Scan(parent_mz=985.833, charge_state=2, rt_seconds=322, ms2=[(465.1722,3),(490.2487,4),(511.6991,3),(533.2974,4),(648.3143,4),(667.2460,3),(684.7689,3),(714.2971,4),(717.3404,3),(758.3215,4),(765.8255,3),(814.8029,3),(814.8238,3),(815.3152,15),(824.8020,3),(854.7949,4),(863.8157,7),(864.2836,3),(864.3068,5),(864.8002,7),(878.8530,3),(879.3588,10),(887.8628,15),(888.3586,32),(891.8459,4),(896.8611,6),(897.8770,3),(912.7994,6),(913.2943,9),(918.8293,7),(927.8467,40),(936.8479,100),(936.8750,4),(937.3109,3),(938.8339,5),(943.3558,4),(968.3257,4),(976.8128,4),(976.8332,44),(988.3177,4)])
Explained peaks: 533.2974 y4, 648.3143 y5, 667.2460 y10²⁺, 717.3404 y6-H3PO4, 814.8238 y13-H3PO4²⁺, 815.3152 y6, 854.7949 y13-H2O²⁺, 863.8157 y13²⁺, 912.7994 b14²⁺, 913.2943 b14²⁺ iso1, 936.8479 parent-H3PO4²⁺, 943.3558 b8-H3PO4, 976.8332 parent-H2O²⁺
Match: EDS[Phospho]PERC[Carbamidomethyl]SDS[Phospho]DEEKK, probability 0.60; EDSPERC[Carbamidomethyl]S[Phospho]DS[Phospho]DEEKK, probability 0.35
The site of the modification is ambiguous.
Organism: Homo sapiens

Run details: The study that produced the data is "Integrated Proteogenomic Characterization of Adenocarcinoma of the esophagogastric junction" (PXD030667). Sample source (organism): Homo sapiens. Enzymatic digestion was performed using trypsin. The mass spectrometer used for acquisition was autoflex.